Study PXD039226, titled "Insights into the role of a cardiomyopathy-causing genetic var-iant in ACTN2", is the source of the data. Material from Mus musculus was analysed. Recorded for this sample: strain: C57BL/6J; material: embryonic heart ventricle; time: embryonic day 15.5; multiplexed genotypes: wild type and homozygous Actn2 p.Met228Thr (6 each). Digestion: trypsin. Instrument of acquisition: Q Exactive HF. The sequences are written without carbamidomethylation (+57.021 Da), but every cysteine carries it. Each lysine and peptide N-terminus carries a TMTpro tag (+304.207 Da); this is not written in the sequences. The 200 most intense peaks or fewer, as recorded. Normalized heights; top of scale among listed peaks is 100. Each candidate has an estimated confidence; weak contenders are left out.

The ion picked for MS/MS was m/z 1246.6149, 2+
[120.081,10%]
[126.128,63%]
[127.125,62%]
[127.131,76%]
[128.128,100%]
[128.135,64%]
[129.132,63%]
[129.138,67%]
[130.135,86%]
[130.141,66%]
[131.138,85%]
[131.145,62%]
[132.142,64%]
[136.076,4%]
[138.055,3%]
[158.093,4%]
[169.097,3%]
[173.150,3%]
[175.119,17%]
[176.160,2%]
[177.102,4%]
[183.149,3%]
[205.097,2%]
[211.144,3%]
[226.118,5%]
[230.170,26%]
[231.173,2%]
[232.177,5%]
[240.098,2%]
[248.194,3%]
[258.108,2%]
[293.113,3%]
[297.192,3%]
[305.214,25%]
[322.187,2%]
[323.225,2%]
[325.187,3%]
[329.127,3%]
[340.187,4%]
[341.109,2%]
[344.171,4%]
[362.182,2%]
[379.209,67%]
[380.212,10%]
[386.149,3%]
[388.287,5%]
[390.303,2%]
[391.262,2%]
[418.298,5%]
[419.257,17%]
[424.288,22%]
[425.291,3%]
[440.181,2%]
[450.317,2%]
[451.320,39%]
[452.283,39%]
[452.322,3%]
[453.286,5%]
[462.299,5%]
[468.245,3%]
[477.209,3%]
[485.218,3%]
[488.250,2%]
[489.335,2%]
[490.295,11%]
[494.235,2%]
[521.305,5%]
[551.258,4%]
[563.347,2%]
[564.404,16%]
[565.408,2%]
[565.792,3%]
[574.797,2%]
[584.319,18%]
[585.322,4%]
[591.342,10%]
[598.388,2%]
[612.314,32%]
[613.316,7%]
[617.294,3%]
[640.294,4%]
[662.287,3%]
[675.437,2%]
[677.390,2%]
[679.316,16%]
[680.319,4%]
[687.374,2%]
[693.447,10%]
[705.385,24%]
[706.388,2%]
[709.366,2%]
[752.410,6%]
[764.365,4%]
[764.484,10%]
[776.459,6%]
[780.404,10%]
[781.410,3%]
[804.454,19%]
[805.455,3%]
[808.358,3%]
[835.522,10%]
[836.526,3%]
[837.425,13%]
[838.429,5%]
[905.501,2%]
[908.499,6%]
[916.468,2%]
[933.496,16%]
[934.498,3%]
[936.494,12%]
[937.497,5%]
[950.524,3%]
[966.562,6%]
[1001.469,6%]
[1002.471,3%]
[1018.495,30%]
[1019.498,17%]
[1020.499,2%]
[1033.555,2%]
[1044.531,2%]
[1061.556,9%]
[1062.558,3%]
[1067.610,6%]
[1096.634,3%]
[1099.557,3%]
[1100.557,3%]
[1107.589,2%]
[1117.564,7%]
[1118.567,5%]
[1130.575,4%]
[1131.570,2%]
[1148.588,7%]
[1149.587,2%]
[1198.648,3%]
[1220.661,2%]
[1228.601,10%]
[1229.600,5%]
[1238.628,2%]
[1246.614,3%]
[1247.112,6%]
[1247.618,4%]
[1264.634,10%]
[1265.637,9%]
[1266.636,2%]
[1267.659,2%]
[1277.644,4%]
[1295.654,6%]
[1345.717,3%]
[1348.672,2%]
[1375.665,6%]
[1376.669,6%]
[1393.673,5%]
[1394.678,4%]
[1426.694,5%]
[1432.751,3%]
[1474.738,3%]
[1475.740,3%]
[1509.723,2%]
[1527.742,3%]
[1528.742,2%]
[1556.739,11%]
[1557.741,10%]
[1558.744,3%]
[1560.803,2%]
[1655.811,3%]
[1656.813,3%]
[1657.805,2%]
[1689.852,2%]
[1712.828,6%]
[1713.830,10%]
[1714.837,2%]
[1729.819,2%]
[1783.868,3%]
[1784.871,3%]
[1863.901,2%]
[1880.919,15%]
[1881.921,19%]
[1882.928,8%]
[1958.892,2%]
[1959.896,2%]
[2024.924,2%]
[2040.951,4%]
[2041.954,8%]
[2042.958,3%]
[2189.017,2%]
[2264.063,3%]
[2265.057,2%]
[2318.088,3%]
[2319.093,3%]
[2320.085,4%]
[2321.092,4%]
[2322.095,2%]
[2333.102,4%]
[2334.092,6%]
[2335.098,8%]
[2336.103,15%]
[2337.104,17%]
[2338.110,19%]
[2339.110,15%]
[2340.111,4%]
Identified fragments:
mz,ion
120.081,imm F
126.128,reporter
127.125,reporter
127.131,reporter
128.128,reporter
128.135,reporter
129.132,reporter
129.138,reporter
130.135,reporter
130.141,reporter
131.138,reporter
131.145,reporter
132.142,reporter
136.076,imm Y
158.093,y1-NH3
169.097,int. PA
175.119,y1
177.102,int. GF-CO
183.149,int. PL-CO
205.097,int. GF
211.144,int. PL
226.118,int. PAG
240.098,int. EQ-H2O
258.108,int. EQ
293.113,int. YE
305.214,intact tag
322.187,y2
325.187,int. PAGV
329.127,int. CPA
340.187,int. PLE
362.182,y3-NH3
379.209,y3
380.212,y3 isotope
386.149,int. CPAG
424.288,a1
425.291,a1 isotope
440.181,int. YEF
452.283,b1
453.286,b1 isotope
468.245,int. PLEQ
477.209,y4-NH3
488.250,int. PAGVY
494.235,y4
551.258,y5
584.319,a2
585.322,a2 isotope
612.314,b2
613.316,b2 isotope
617.294,int. PAGVYE
640.294,int. PLEQGD
662.287,y6-NH3
679.316,y6
680.319,y6 isotope
709.366,b3
752.410,a4
780.404,b4
781.410,b4 isotope
808.358,y7
837.425,b5
838.429,b5 isotope
908.499,a6
936.494,b6
937.497,b6 isotope
1001.469,y9-NH3
1002.471,y9-NH3 isotope
1018.495,y9
1019.498,y9 isotope
1020.499,y9 2nd isotope
1099.557,b7
1100.557,b7 isotope
1117.564,y10
1118.567,y10 isotope
1228.601,b8
1229.600,b8 isotope
1246.614,prec 2+
1247.112,prec 2+ isotope
1247.618,prec 2+ 2nd isotope
1264.634,y11
1265.637,y11 isotope
1266.636,y11 2nd isotope
1375.665,b9
1376.669,b9 isotope
1393.673,y12
1394.678,y12 isotope
1474.738,b10
1475.740,b10 isotope
1556.739,y13
1557.741,y13 isotope
1558.744,y13 2nd isotope
1655.811,y14
1656.813,y14 isotope
1657.805,y14 2nd isotope
1712.828,y15
1713.830,y15 isotope
1714.837,y15 2nd isotope
1783.868,y16
1784.871,y16 isotope
1863.901,y17-NH3
1880.919,y17
1881.921,y17 isotope
1882.928,y17 2nd isotope
2040.951,y18
2041.954,y18 isotope
2042.958,y18 2nd isotope
Putative peptide: FCPAGVYEFVPLEQGDGFR
Reliability: very strong
Modifications: only the fixed ones; Monoisotopic mass: 2491.2167 Da; Mass error: -0.6 ppm; Matched intensity: 75%; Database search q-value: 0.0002; From protein: Electron transfer flavoprotein-ubiquinone oxidoreductase, mitochondrial (Etfdh, Q921G7); Protein positions: 559-577; Observed mass: 2491.215 Da; Residues the ladder does not order: P11-L12